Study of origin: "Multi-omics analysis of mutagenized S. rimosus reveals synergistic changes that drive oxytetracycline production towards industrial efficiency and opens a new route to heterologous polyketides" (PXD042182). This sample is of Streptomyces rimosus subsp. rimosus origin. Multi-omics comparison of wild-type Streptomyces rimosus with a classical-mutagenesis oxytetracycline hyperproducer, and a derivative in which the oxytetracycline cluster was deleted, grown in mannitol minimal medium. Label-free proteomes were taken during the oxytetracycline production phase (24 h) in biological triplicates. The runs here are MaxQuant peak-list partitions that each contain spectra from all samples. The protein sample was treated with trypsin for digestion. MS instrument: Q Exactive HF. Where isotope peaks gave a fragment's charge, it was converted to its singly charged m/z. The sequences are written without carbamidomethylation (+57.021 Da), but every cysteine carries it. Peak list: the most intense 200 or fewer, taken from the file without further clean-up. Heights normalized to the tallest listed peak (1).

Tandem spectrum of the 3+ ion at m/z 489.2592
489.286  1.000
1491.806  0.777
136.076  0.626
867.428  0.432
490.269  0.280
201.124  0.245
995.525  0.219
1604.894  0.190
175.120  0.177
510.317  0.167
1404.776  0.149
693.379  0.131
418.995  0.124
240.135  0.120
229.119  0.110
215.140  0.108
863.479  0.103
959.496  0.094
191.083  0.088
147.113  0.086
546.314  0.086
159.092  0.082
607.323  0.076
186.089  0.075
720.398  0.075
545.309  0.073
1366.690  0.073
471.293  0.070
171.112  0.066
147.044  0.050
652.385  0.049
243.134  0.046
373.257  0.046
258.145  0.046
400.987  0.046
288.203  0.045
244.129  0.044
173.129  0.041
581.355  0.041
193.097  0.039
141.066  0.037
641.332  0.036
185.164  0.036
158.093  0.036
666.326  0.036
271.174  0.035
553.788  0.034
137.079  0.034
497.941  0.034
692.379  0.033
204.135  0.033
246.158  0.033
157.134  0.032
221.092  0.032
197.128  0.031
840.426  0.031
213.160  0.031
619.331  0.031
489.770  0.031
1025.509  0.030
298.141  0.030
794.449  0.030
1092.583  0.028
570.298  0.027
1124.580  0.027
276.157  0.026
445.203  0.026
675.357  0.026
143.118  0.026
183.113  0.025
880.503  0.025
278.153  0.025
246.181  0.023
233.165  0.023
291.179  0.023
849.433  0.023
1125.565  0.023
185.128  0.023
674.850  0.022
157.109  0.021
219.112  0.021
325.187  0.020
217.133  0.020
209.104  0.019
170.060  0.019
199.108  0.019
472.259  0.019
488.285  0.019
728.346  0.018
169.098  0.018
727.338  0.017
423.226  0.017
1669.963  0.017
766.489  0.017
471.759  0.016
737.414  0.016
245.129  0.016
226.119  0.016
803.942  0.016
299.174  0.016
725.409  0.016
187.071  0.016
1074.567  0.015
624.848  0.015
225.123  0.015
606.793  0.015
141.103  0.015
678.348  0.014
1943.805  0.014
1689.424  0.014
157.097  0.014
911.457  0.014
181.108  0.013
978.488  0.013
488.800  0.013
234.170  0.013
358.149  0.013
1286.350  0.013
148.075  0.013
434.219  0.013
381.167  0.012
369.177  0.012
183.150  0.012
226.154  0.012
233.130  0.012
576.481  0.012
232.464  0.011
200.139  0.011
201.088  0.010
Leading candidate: VEIEKPEAFFEK [99%]
Modifications: none
Calculated monoisotopic mass: 1464.7500 Da
Precursor error: +3.9 ppm
Explained intensity: 18%
Bonds covered: 9 of 11
Stretches of unproven order: I3-E4, P6-E7
Marked peaks: y1 147.113; a2 201.124; b2 229.119; y2-H2O 258.145; y2 276.157; internal PEA 298.141; y3 423.226; y7++ 434.219; y9-H2O++ 553.788; y4 570.298; y10++ 619.331; y5 641.332; y11-H2O++ 674.850; y11-H2O++ 13C 675.357; y7 867.428; y8-NH3 978.488; y8 995.525; y11 1366.690